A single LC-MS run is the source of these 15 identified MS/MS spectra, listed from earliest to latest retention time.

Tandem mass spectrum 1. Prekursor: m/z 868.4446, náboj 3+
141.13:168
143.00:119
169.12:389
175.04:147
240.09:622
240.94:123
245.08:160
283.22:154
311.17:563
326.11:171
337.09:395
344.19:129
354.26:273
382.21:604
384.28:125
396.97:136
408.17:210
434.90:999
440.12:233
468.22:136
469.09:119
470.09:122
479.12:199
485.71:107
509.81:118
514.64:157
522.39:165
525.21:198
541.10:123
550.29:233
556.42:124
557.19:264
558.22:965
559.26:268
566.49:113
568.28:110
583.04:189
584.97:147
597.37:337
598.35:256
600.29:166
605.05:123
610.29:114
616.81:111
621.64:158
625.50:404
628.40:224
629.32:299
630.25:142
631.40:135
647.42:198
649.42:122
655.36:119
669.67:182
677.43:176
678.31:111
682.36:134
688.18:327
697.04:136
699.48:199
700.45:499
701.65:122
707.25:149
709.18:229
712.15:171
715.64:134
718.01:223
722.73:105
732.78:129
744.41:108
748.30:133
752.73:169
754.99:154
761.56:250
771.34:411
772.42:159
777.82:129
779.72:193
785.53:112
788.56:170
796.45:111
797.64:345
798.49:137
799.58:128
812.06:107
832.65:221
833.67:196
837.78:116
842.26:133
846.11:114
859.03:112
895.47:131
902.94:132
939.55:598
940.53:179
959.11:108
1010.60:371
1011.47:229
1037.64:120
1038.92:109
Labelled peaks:
  175.04 y1
  558.22 y6
  629.32 y7
  700.45 y8
  771.34 y9
  434.90 y10++
  939.55 y11
  1010.60 y12
  625.50 y15++
  245.08 b2
  344.19 b3
  557.19 b6
  628.40 b7
  797.64 b18++
  326.11 b3-H2O
  468.22 b5-H2O
  610.29 b7-H2O
  788.56 y19++ or b18-H2O++
  559.26 y6 isotope
  630.25 y7 isotope
  701.65 y8 isotope
  772.42 y9 isotope
  940.53 y11 isotope
  1011.47 y12 isotope
Candidate: EDVAAAAANKSSAPAPAAAAPAAAPAGSAR, 0.99
Precursor mass error: +0.8 ppm
Matched intensity: 35%
Measured neutral mass: 2602.312 Da

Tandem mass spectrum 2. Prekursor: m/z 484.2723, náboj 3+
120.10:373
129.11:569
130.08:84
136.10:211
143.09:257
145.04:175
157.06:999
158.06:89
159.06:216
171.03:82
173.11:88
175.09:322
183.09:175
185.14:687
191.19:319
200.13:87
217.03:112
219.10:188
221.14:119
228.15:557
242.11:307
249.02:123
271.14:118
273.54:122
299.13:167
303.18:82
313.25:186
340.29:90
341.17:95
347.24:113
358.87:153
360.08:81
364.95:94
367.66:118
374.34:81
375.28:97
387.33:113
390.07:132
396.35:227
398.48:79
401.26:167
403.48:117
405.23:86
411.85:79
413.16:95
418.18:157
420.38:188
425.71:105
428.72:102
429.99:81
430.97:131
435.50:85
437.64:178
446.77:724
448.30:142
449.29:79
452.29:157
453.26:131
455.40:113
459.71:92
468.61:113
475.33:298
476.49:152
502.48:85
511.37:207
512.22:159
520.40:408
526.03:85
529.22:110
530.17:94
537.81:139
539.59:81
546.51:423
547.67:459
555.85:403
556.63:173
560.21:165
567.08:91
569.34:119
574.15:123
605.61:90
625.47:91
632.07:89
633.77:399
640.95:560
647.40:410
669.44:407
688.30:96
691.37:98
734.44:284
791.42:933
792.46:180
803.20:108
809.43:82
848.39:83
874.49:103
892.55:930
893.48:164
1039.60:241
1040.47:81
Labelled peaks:
  175.09 y1
  303.18 y2
  374.34 y3
  475.33 y4
  546.51 y5
  647.40 y6
  734.44 y7
  367.66 y7++
  791.42 y8
  396.35 y8++
  892.55 y9
  446.77 y9++
  1039.60 y10
  520.40 y10++
  555.85 y11++
  605.61 y12++
  633.77 y13++
  669.44 y14++
  185.14 b2
  242.11 b3
  341.17 b4
  539.59 b12++
  313.25 a4
  157.06 a2 or y1-H2O
  120.10 immonium F
  792.46 y8 isotope
  893.48 y9 isotope
  1040.47 y10 isotope
Candidate: IAGVAFTGSTATAKR, 0.99
Precursor mass error: +0.8 ppm
Matched intensity: 48%
Measured neutral mass: 1449.795 Da

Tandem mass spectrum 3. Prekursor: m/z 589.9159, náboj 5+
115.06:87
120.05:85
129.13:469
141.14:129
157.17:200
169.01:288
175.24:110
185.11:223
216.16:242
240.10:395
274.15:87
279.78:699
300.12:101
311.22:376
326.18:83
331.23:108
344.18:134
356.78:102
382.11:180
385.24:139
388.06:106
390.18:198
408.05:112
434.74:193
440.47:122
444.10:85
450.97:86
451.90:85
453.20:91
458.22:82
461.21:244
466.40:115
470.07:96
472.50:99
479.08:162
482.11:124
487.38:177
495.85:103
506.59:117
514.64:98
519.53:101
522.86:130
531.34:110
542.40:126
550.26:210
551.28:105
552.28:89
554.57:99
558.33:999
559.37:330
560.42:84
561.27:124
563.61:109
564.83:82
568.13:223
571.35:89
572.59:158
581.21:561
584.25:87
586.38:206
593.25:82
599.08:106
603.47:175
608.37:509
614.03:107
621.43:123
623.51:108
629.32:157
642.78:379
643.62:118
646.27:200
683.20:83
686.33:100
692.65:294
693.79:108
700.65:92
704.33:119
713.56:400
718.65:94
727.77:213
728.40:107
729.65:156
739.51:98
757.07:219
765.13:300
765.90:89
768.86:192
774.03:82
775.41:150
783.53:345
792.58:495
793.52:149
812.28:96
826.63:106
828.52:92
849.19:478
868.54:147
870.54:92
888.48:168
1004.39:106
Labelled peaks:
  175.24 y1
  390.18 y4
  461.21 y5
  558.33 y6
  279.78 y6++
  629.32 y7
  686.33 b6
  828.52 b8
  642.78 b13++
  765.13 b16++
  849.19 b18++
  868.54 y10 or y30+++
  559.37 y6 isotope
Candidate: ITKEDVAAAAANKSSAPAPAAAAPAAAPAGSAR, 0.99
Precursor mass error: +2.2 ppm
Matched intensity: 24%
Measured neutral mass: 2944.543 Da

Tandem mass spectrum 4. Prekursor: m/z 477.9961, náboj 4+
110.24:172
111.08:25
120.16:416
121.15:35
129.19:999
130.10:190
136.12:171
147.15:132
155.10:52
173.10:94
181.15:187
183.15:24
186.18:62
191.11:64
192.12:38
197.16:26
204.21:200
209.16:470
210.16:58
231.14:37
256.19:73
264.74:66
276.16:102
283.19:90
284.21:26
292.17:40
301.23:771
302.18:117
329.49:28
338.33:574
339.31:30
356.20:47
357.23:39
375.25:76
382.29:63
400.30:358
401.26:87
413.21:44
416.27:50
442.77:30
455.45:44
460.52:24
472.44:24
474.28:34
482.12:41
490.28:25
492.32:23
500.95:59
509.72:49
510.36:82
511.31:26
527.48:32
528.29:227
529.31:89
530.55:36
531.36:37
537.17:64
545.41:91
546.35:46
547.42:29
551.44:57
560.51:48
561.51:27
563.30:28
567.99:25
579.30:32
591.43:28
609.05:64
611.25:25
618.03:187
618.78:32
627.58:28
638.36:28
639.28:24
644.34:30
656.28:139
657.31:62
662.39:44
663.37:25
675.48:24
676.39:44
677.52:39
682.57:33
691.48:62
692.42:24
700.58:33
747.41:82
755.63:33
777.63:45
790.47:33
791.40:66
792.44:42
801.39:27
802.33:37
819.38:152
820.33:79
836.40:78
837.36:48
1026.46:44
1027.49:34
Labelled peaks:
  147.15 y1
  204.21 y2
  301.23 y3
  400.30 y4
  675.48 y6
  338.33 y6++
  790.47 y7
  209.16 b2
  356.20 b3
  413.21 b4
  528.29 b5
  656.28 b6
  819.38 b7
  618.03 b11++
  129.19 y1-H2O
  186.18 y2-H2O
  283.19 y3-H2O
  382.29 y4-H2O
  191.11 b2-H2O
  638.36 b6-H2O
  801.39 b7-H2O
  802.33 b7-NH3
  181.15 a2
  120.16 immonium F
  136.12 immonium Y
  401.26 y4 isotope
  529.31 b5 isotope
  657.31 b6 isotope
  820.33 b7 isotope
Candidate: HAFGDQYKATDFKVPGK, 0.99
Precursor mass error: +1.2 ppm
Matched intensity: 63%
Measured neutral mass: 1907.955 Da

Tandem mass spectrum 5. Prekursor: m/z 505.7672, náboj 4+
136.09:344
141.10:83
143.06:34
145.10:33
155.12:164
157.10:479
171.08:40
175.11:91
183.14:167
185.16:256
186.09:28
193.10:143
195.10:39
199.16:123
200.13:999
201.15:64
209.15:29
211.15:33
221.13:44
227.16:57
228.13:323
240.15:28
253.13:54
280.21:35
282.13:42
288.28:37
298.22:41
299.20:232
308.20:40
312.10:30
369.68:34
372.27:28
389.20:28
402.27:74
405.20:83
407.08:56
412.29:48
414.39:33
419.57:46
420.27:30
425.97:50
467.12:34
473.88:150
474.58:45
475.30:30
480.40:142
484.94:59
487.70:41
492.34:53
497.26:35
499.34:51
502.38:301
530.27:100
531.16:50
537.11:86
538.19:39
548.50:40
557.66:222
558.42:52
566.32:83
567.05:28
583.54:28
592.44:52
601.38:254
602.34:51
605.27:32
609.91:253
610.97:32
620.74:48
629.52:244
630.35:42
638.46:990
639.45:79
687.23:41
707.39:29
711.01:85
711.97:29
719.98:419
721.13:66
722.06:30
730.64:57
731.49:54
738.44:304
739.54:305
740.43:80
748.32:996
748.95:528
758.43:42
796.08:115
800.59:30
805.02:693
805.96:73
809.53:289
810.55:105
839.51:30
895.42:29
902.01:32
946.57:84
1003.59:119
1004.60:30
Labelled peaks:
  175.11 y1
  288.28 y2
  402.27 y3
  530.27 y4
  601.38 y5
  738.44 y6
  809.53 y7
  405.20 y7++
  946.57 y8
  1003.59 y9
  502.38 y9++
  566.32 y10++
  609.91 y11++
  638.46 y12++
  719.98 y13++
  480.40 y13+++
  748.32 y14++
  805.02 y15++
  228.13 b2
  299.20 b3
  412.29 b4
  157.10 y1-H2O
  629.52 y12-H2O++
  739.54 y14-H2O++
  796.08 y15-H2O++
  211.15 b2-NH3
  282.13 b3-NH3
  200.13 a2
  136.09 immonium Y
  602.34 y5 isotope
  810.55 y7 isotope
  1004.60 y9 isotope
Candidate: NIAILGYGSQGHAHAQNLR, 0.99
Precursor mass error: -0.1 ppm
Matched intensity: 66%
Measured neutral mass: 2019.040 Da

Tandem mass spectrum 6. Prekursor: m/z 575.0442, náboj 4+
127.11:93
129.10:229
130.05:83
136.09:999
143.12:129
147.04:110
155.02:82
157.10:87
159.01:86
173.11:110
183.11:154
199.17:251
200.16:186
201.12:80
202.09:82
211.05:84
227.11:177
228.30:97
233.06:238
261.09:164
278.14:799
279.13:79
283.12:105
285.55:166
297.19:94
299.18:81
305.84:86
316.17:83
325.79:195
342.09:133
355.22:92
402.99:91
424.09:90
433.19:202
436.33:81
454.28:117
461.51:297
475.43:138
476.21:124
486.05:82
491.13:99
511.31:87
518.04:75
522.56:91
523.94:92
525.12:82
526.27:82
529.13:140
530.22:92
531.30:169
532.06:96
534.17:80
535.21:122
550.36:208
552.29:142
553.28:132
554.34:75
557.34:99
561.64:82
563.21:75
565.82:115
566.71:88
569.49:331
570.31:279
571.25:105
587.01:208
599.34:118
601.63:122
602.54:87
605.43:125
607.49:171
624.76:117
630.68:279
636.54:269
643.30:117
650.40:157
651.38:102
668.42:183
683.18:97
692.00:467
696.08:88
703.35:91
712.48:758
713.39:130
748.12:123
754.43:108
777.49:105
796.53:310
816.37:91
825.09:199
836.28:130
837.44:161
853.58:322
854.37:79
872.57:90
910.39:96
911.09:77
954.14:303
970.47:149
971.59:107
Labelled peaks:
  147.04 y1
  433.19 y4
  754.43 y7
  970.47 y9
  599.34 y11++
  712.48 y13++
  748.12 y14++
  796.53 y15++
  825.09 y16++
  853.58 y17++
  569.49 y17+++
  954.14 y19++
  278.14 b2
  136.09 immonium Y
Candidate: YNISNGGPAPEKVTDAIHANTK, 0.99
Precursor mass error: +1.3 ppm
Matched intensity: 31%
Measured neutral mass: 2296.148 Da

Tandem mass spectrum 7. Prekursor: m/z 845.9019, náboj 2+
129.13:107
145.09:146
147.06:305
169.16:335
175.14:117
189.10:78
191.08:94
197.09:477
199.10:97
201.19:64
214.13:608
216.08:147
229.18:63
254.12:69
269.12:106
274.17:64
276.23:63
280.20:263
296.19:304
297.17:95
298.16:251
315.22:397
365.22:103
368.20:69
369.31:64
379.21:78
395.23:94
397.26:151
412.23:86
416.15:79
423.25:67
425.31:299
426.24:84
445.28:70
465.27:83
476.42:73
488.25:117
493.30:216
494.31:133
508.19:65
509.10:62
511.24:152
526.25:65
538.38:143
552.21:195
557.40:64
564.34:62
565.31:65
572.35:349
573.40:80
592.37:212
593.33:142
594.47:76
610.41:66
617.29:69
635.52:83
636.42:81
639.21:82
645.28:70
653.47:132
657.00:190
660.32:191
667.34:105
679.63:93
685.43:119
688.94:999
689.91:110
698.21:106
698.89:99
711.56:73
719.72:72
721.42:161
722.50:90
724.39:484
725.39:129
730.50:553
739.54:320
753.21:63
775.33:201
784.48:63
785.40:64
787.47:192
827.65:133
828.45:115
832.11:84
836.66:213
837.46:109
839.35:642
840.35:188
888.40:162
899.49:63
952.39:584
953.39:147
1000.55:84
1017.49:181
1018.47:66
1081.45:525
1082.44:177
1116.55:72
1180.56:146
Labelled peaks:
  175.14 y1
  276.23 y2
  423.25 y3
  552.21 y4
  667.34 y5
  724.39 y6
  839.35 y7
  952.39 y8
  1081.45 y9
  1180.56 y10
  688.94 y12++
  214.13 b2
  315.22 b3
  412.23 b4
  511.24 b5
  610.41 b6
  197.09 b2-NH3
  298.16 b3-NH3
  395.23 b4-NH3
  493.30 b5-H2O
  592.37 b6-H2O
  721.42 b7-H2O
  739.54 y13++ or b7
  722.50 b7-H2O isotope
  725.39 y6 isotope
  840.35 y7 isotope
  953.39 y8 isotope
  1082.44 y9 isotope
Candidate: VNTPVVEIDGDEM(+15.99)TR, 0.99
Precursor mass error: +0.8 ppm
Matched intensity: 46%
Measured neutral mass: 1689.789 Da

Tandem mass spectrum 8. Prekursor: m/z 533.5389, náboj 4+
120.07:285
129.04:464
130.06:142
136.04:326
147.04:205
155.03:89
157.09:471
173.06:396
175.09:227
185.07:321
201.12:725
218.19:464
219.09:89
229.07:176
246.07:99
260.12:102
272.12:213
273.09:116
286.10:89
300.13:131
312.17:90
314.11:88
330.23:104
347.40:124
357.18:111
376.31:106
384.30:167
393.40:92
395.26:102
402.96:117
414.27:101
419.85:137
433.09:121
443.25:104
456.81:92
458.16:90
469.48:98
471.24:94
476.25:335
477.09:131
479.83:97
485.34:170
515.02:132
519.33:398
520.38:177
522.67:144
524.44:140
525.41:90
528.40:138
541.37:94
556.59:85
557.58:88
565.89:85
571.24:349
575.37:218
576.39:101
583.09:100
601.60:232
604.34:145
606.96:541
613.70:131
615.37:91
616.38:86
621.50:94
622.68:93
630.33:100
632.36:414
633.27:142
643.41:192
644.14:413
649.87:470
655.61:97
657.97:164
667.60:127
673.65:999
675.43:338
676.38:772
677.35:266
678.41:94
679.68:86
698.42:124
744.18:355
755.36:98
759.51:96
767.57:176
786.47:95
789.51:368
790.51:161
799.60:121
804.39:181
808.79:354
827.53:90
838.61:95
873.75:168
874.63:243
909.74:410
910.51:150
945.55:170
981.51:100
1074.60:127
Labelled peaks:
  147.04 y1
  218.19 y2
  476.25 y4
  575.37 y5
  676.38 y6
  789.51 y7
  945.55 y9
  1074.60 y10
  630.33 y12++
  744.18 y14++
  808.79 y15++
  909.74 y17++
  606.96 y17+++
  649.87 y18+++
  673.65 y19+++
  185.07 b2
  314.11 b3
  129.04 y1-H2O
  201.12 y2-NH3
  330.23 y3-NH3
  755.36 b7-H2O
  157.09 a2
  477.09 y4 isotope
  576.39 y5 isotope
  677.35 y6 isotope
  790.51 y7 isotope
Candidate: IAEAMEKVGKEGVITVEEAK, 0.99
Precursor mass error: +1.1 ppm
Matched intensity: 44%
Measured neutral mass: 2130.126 Da

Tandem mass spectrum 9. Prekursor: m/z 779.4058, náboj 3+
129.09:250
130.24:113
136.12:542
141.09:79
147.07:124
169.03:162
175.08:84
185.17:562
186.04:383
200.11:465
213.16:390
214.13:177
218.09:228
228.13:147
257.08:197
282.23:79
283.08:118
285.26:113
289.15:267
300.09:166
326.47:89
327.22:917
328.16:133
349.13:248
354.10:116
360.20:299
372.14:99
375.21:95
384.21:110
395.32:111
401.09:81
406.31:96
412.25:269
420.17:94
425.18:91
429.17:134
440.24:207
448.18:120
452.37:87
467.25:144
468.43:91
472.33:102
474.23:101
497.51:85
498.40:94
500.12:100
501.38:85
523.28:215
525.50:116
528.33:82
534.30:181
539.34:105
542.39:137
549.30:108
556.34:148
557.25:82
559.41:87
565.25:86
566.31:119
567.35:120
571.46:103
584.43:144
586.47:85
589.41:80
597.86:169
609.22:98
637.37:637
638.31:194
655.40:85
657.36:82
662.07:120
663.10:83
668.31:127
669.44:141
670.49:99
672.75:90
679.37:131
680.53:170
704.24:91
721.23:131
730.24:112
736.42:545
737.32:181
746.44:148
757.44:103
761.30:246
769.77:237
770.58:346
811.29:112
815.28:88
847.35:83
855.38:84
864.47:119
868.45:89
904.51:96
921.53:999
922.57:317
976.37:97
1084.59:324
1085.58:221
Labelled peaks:
  147.07 y1
  218.09 y2
  289.15 y3
  360.20 y4
  523.28 y5
  637.37 y6
  736.42 y7
  864.47 y8
  921.53 y9
  1084.59 y10
  213.16 b2
  327.22 b3
  440.24 b4
  584.43 b6
  868.45 b9
  534.30 b11++
  129.09 y1-H2O
  200.11 y2-H2O
  566.31 b6-H2O
  567.35 b6-NH3
  679.37 b7-H2O
  185.17 a2
  669.44 a7
  136.12 immonium Y
  638.31 y6 isotope
  737.32 y7 isotope
  922.57 y9 isotope
  1085.58 y10 isotope
Candidate: IVNIGSINGQAGQYGQVNYAAAK, 0.99
Precursor mass error: +1.5 ppm
Matched intensity: 50%
Measured neutral mass: 2335.196 Da

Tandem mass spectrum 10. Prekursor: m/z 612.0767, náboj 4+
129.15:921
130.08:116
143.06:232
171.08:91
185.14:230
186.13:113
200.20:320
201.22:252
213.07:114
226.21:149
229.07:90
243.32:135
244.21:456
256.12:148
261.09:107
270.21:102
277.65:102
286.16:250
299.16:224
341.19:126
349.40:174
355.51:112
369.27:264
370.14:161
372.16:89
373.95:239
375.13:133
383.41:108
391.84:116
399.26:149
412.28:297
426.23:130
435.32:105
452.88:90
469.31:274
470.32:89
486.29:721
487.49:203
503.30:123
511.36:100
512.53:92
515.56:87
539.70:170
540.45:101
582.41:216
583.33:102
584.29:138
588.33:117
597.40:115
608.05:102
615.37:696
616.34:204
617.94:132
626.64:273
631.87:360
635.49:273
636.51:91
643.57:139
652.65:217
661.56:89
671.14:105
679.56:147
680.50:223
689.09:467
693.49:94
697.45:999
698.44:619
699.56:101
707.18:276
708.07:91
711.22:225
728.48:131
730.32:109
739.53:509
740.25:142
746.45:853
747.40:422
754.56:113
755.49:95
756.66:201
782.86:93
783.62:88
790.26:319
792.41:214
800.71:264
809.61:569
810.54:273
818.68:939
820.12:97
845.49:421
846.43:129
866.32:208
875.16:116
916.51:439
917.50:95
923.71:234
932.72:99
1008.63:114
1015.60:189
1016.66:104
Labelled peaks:
  244.21 y2
  486.29 y5
  615.37 y6
  746.45 y7
  845.49 y8
  916.51 y9
  1015.60 y10
  631.87 y12++
  689.09 y13++
  739.53 y14++
  790.26 y15++
  818.68 y16++
  875.16 y17++
  932.72 y18++
  200.20 b2
  299.16 b3
  412.28 b4
  469.31 b5
  582.41 b6
  697.45 b7
  349.40 b7++
  129.15 y1-H2O
  597.40 y6-H2O
  470.32 b5 isotope
  583.33 b6 isotope
  616.34 y6 isotope
  747.40 y7 isotope
  846.43 y8 isotope
  917.50 y9 isotope
  1016.66 y10 isotope
Candidate: AKVIGIDLGTTNSC(+57.02)VAVMEGGKPK, 0.99
Precursor mass error: +0.4 ppm
Matched intensity: 50%
Measured neutral mass: 2444.278 Da

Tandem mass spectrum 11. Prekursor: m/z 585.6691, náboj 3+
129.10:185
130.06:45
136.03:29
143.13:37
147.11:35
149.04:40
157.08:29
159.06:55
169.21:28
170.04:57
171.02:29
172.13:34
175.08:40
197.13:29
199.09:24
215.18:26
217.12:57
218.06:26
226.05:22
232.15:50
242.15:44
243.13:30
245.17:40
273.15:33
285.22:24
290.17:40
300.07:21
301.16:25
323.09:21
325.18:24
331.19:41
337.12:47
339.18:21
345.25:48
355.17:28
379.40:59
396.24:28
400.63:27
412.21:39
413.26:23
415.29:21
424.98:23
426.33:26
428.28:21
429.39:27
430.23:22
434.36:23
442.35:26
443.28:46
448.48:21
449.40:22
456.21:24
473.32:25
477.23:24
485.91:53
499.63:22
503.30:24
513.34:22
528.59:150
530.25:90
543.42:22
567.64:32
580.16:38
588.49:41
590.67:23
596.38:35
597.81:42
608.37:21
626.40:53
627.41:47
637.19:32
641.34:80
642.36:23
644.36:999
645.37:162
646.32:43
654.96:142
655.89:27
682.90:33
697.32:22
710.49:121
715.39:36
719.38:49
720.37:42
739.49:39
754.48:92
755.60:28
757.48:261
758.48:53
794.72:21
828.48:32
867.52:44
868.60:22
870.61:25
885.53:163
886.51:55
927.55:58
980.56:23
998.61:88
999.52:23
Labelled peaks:
  175.08 y1
  232.15 y2
  473.32 y4
  530.25 y5
  644.36 y7
  757.48 y8
  870.61 y9
  927.55 y10
  245.17 b2
  715.39 b7
  828.48 b8
  885.53 b9
  998.61 b10
  596.38 b6-H2O
  217.12 a2
  645.37 y7 isotope
  758.48 y8 isotope
  886.51 b9 isotope
  999.52 b10 isotope
Candidate: MLKPGSTIGILGGGQLGR, 0.98
Precursor mass error: -1.0 ppm
Matched intensity: 42%
Measured neutral mass: 1753.985 Da

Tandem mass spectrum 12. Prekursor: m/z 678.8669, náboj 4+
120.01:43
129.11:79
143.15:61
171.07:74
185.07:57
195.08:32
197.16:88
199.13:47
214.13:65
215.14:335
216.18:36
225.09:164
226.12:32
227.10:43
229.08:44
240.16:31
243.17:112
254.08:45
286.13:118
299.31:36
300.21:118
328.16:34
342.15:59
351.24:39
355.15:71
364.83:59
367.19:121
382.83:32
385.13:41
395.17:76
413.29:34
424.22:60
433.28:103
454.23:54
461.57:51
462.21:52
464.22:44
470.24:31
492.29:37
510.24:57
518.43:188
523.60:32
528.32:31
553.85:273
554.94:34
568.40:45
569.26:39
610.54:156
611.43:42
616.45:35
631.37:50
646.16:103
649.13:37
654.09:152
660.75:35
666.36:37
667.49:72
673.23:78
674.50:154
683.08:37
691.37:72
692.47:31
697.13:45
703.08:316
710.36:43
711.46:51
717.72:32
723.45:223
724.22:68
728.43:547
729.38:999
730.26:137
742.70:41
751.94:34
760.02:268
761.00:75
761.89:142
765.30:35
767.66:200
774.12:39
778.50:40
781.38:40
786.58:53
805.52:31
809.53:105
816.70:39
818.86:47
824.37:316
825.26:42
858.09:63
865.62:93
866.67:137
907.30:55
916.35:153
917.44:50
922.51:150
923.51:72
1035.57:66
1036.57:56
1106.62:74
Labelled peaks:
  631.37 y7
  728.43 y8
  865.62 y9
  433.28 y9++
  922.51 y10
  1035.57 y11
  1106.62 y12
  553.85 y12++
  610.54 y13++
  646.16 y14++
  703.08 y16++
  760.02 y17++
  809.53 y18++
  866.67 y19++
  916.35 y20++
  654.09 y21+++
  729.38 y23+++
  767.66 y24+++
  824.37 y26+++
  243.17 b2
  300.21 b3
  413.29 b4
  528.32 b5
  286.13 y3-NH3
  225.09 b2-H2O
  510.24 b5-H2O
  215.14 a2
  518.43 y6 or y11++
  923.51 y10 isotope
Candidate: ELGLDPEKVNVNGGAIALGHPIGASGAR, 0.99
Precursor mass error: +1.1 ppm
Matched intensity: 58%
Measured neutral mass: 2711.438 Da

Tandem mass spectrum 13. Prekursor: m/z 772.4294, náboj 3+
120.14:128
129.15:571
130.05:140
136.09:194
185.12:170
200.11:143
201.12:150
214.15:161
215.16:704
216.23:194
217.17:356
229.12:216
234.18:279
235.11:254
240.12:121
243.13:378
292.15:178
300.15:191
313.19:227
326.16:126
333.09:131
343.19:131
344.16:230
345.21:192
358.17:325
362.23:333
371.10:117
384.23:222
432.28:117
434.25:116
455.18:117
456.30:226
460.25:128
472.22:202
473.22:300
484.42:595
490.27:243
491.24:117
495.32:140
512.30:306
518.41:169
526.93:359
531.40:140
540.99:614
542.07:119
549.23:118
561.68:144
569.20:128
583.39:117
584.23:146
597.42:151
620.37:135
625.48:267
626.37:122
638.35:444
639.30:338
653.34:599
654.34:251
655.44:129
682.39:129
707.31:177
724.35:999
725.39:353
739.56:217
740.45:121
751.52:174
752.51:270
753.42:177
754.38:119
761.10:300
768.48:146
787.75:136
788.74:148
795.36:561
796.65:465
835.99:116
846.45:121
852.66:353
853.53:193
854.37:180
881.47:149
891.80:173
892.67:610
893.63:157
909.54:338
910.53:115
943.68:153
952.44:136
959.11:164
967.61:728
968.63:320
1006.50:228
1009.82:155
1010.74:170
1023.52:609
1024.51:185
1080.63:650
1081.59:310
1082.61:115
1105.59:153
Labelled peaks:
  234.18 y2
  362.23 y3
  490.27 y4
  653.34 y5
  724.35 y6
  795.36 y7
  909.54 y8
  1023.52 y9
  200.11 b2
  384.23 b4
  512.30 b5
  625.48 b6
  682.39 b7
  739.56 b8
  852.66 b9
  967.61 b10
  484.42 b10++
  1080.63 b11
  540.99 b11++
  761.10 b15++
  796.65 b16++
  129.15 y1-H2O
  344.16 y3-H2O
  707.31 y6-NH3
  1006.50 y9-NH3
  1105.59 y10-NH3
  495.32 b5-NH3
  313.19 b3 or b6++
  597.42 b12++ or a6
  136.09 immonium Y
  626.37 b6 isotope
  654.34 y5 isotope
  725.39 y6 isotope
  740.45 b8 isotope
  853.53 b9 isotope
  910.53 y8 isotope
  968.63 b10 isotope
  1024.51 y9 isotope
  1081.59 b11 isotope
Candidate: KAIAQLGGLDLLVNNAAYQQSK, 0.99
Precursor mass error: +0.8 ppm
Matched intensity: 53%
Measured neutral mass: 2314.266 Da

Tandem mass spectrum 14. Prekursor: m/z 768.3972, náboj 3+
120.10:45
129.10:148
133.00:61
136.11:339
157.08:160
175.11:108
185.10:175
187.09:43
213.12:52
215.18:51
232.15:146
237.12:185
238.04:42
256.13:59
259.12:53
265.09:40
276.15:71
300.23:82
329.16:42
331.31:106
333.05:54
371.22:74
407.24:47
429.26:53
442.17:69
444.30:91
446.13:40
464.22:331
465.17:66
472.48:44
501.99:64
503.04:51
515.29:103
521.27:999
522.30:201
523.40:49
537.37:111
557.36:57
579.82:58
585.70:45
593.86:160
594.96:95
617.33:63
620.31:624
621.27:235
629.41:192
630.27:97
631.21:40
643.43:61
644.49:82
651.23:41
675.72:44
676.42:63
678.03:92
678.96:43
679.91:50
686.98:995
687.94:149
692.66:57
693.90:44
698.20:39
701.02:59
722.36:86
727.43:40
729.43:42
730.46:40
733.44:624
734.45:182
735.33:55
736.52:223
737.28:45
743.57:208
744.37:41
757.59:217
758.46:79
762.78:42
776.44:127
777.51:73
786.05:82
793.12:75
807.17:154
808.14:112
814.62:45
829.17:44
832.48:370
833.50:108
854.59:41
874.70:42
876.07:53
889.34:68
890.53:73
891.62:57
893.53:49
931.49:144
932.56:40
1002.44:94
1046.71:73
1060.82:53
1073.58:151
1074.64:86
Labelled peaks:
  175.11 y1
  276.15 y2
  407.24 y3
  464.22 y4
  521.27 y5
  620.31 y6
  733.44 y7
  832.48 y8
  1046.71 y10
  185.10 b2
  256.13 b3
  371.22 b4
  442.17 b5
  1073.58 b11
  537.37 b11++
  593.86 b12++
  629.41 b13++
  686.98 b14++
  736.52 b15++
  786.05 b16++
  259.12 y2-NH3
  157.08 y1-H2O or a2
  931.49 y9 or y18++
  465.17 y4 isotope
  522.30 y5 isotope
  621.27 y6 isotope
  734.45 y7 isotope
  833.50 y8 isotope
  1074.64 b11 isotope
Candidate: ALADAGMKADEIADVVLVGGMTR, 0.99
Precursor mass error: +1.6 ppm
Matched intensity: 56%
Measured neutral mass: 2302.170 Da

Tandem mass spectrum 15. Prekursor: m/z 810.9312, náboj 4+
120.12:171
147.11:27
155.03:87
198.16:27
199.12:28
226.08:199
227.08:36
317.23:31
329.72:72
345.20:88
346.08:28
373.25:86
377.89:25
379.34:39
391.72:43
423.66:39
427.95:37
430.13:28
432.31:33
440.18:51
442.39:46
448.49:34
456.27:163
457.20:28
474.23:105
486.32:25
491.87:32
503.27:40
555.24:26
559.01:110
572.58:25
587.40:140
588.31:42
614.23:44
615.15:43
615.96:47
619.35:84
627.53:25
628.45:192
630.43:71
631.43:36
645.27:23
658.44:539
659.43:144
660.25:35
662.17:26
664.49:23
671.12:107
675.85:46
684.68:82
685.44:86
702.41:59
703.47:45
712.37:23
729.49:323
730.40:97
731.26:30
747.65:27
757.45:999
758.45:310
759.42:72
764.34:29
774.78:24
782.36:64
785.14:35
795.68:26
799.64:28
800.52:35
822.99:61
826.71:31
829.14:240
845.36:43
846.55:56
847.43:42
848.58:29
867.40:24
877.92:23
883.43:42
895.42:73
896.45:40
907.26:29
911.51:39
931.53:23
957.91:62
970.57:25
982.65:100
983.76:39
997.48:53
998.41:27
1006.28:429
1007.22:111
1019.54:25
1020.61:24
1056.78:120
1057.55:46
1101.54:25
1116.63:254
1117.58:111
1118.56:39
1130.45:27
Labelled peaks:
  147.11 y1
  317.23 y3
  432.31 y4
  503.27 y5
  702.41 y7
  1019.54 y10
  1116.63 y11
  559.01 y11++
  1006.28 y19++
  671.12 y19+++
  1056.78 y20++
  829.14 y24+++
  587.40 b5
  658.44 b6
  757.45 b7
  911.51 b9
  456.27 b9++
  982.65 b10
  486.32 y5-NH3
  685.44 y7-NH3
  729.49 a7
  120.12 immonium F
  588.31 b5 isotope
  659.43 b6 isotope
  758.45 b7 isotope
  983.76 b10 isotope
  1117.58 y11 isotope
Candidate: RVALFAVPGAFTPTC(+57.02)SAQHLPGFIAQADAVK, 0.99
Precursor mass error: +1.3 ppm
Matched intensity: 58%
Measured neutral mass: 3239.696 Da

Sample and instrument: Species listed for the study: Rhizobium sp. Leaf68 and Sphingomonas sp. Leaf257. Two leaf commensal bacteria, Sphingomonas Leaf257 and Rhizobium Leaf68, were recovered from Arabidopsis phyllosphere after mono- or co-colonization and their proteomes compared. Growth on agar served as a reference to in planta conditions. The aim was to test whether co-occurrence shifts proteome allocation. Proteolysis was carried out with trypsin. Instrument: Orbitrap Fusion; fragmentation: HCD. Fragment tolerance: 0.5 m/z.